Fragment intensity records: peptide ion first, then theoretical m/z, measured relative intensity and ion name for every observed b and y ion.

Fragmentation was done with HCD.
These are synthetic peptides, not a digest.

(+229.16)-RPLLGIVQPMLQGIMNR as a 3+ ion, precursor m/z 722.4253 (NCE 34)
175.12 4 y1
289.16 2 y2
355.25 2 b4++
383.76 9 b5++
386.27 3 b1
420.20 5 y3
440.30 23 b6++
489.84 36 b7++
530.28 19 y9++
533.29 2 y4
553.87 100 b8++
590.31 20 y5
602.39 9 b9++
667.91 15 b10++
718.37 20 y6
724.45 5 b11++
766.51 4 b5
788.48 5 b12++
816.99 5 b13++
831.45 21 y7
873.54 3 b14++
879.60 11 b6
962.49 9 y8
978.67 15 b7
996.08 1 b16++
1059.54 63 y9
1106.72 16 b8
1187.60 9 y10
1286.67 3 y11
1334.82 2 b10

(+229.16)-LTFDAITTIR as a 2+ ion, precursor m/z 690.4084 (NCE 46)
175.12 66 y1
288.20 11 y2
343.25 36 b1
389.25 8 y3
444.30 22 b2
490.30 7 y4
591.37 9 b3
603.38 3 y5
674.42 37 y6
706.40 100 b4
777.43 46 b5
789.45 4 y7
890.52 7 b6
936.51 3 y8
991.57 1 b7
1037.56 4 y9

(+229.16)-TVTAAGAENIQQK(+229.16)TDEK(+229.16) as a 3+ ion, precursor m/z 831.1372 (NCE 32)
331.22 48 b1
376.28 39 y1
430.29 52 b2
505.32 100 y2
531.33 27 b3
539.83 17 y5++
602.37 35 b4
603.86 24 y6++
620.35 12 y3
667.89 31 y7++
673.41 34 b5
721.39 30 y4
724.43 15 y8++
730.43 17 b6
781.45 33 y9++
801.47 18 b7
845.97 14 y10++
881.49 10 y11++
886.01 27 b13++
910.00 34 y12++
930.51 17 b8
945.52 32 y13++
981.04 19 y14++
994.05 67 b15++
1031.56 32 y15++
1044.55 15 b9
1058.57 12 b16++
1078.65 9 y5
1081.10 24 y16++
1157.64 7 b10
1206.71 5 y6
1285.69 4 b11

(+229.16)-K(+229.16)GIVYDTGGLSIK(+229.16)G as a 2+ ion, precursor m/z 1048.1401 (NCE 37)
433.30 100 y2
546.38 36 y3
587.43 92 b1
618.37 8 b7++
633.41 60 y4
644.45 60 b2
646.88 10 b8++
675.40 32 b9++
746.50 9 y5
757.53 71 b3
775.45 12 b11++
803.52 16 y6
856.60 54 b4
860.54 21 y7
961.59 62 y8
1010.62 12 b13++
1019.67 20 b5
1076.61 12 y9
1134.69 83 b6
1235.74 10 b7
1239.68 18 y10
1292.76 9 b8
1338.75 6 y11
1349.78 20 b9
1462.87 8 b10
1508.85 9 y13
1549.90 9 b11

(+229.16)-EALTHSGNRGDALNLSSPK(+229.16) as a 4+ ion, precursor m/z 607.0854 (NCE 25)
237.17 45 y2++
280.68 14 y3++
376.28 11 y1
391.22 4 b5++
434.74 2 b6++
456.57 2 b11+++
473.33 100 y2
517.94 7 b13+++
555.96 91 b14+++
560.36 43 y3
593.65 59 b15+++
594.65 4 y15+++
598.32 34 b9++
622.66 43 b16+++
644.38 4 b4
647.39 48 y4
651.67 12 b17+++
684.35 4 b11++
719.87 4 b12++
760.48 5 y5
776.41 23 b13++
779.43 4 y13++
822.95 5 y14++
833.43 71 b14++
874.52 2 y6
889.97 23 b15++
925.49 4 b7
933.49 12 b16++
977.00 14 b17++

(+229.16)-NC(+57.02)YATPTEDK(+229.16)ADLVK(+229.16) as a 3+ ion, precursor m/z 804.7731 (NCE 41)
344.21 64 b1
376.28 100 y1
475.34 33 y2
504.24 82 b2
566.38 45 y6++
588.43 75 y3
623.89 9 y7++
667.31 74 b3
688.41 4 y8++
703.46 26 y4
738.34 91 b4
738.94 3 y9++
774.49 25 y5
787.46 26 y10++
819.91 5 b10++
837.99 6 y11++
839.39 68 b5
855.43 5 b11++
873.51 5 y12++
912.95 36 b12++
936.44 2 b6
955.04 3 y13++
969.49 6 b13++
1019.02 3 b14++
1037.49 5 b7
1131.75 8 y6
1166.53 4 b8
1246.78 3 y7
1281.56 17 b9
1573.92 8 y10

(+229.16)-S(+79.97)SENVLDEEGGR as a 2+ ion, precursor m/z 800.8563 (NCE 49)
175.12 98 y1
232.14 14 y2
289.16 100 y3
397.17 11 b1
418.20 46 y4
547.25 85 y5
613.24 7 b3
662.27 10 y6
727.29 15 b4
775.36 8 y7
874.43 6 y8

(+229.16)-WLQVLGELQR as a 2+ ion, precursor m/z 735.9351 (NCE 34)
175.12 48 y1
303.18 6 y2
416.25 100 b1
528.31 3 y9++
529.33 41 b2
545.30 2 y4
602.33 19 y5
657.39 46 b3
715.41 30 y6
756.46 49 b4
814.48 23 y7
869.54 26 b5
926.57 15 b6
942.54 38 y8
1055.61 98 b7
1168.69 16 b8
1296.75 13 b9

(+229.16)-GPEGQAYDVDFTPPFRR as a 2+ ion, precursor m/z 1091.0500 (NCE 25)
175.12 57 y1
287.19 5 b1
513.29 40 b3
570.31 4 b4
672.39 27 y5
698.37 8 b5
769.40 7 b6
773.44 4 y6
834.91 18 y14++
920.51 81 y7
932.47 7 b7
947.96 6 y16++
1003.99 24 b16++
1035.54 4 y8
1047.49 100 b8
1134.61 56 y9
1146.56 6 b9
1261.59 57 b10

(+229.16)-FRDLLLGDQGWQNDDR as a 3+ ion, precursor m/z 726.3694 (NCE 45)
175.12 100 y1
267.17 11 b2++
290.15 82 y2
324.69 84 b3++
377.24 11 b1
381.23 12 b4++
405.17 7 y3
437.77 9 b5++
494.31 7 b6++
519.22 13 y4
522.82 6 b7++
533.34 5 b2
580.34 40 b8++
644.37 7 b9++
647.27 12 y5
648.37 16 b3
672.88 9 b10++
761.45 11 b4
833.35 8 y6
874.53 11 b5
890.38 16 y7
987.62 3 b6
1018.43 11 y8
1044.64 5 b7
1159.67 20 b8
1190.48 7 y10
1287.73 3 b9
1303.57 4 y11
1344.75 5 b10

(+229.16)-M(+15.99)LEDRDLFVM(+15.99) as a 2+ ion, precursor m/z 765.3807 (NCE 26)
166.05 24 y1
265.12 19 y2
377.21 11 b1
412.19 6 y3
445.73 4 b5++
490.29 4 b2
503.25 31 b6++
525.27 7 y4
559.79 9 b7++
619.33 35 b3
633.32 31 b8++
682.86 100 b9++
734.36 38 b4
796.40 34 y6
911.43 17 y7
1005.49 6 b6
1040.47 5 y8
1118.57 5 b7
1153.56 11 y9
1265.64 8 b8
1364.71 11 b9

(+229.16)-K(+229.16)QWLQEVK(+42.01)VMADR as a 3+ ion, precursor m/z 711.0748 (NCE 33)
175.12 100 y1
290.15 5 y2
294.22 16 b1++
358.25 31 b2++
361.18 9 y3
451.29 64 b3++
492.22 22 y4
507.83 64 b4++
571.86 60 b5++
587.43 8 b1
591.29 21 y5
636.38 70 b6++
685.91 42 b7++
761.40 30 y6
770.97 68 b8++
820.50 31 b9++
860.47 23 y7
886.02 5 b10++
901.57 5 b3
979.05 30 b12++
1014.65 6 b4
1117.57 27 y9
1230.65 12 y10
1416.73 5 y11

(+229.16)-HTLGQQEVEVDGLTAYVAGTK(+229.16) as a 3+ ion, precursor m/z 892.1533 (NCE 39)
319.69 1 b4++
367.23 11 b1
376.28 23 y1
383.72 10 b5++
434.26 2 y6++
447.75 33 b6++
468.28 10 b2
477.32 15 y2
512.27 100 b7++
534.34 59 y3
561.81 37 b8++
581.36 17 b3
605.38 60 y4
626.33 55 b9++
638.38 9 b4
675.86 7 b10++
704.45 25 y5
733.38 11 b11++
761.89 12 b12++
766.44 20 b5
818.43 1 b13++
867.51 18 y6
894.50 11 b6
938.55 8 y7
1023.54 17 b7
1039.60 8 y8
1122.61 10 b8
1209.70 2 y10
1251.65 9 b9
1324.73 2 y11
1350.72 2 b10
1465.75 2 b11
1522.77 2 b12

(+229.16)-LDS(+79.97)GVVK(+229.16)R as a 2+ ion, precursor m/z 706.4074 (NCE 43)
175.12 100 y1
343.25 40 b1
458.28 83 b2
532.38 8 y2
631.45 13 y3
787.54 28 y5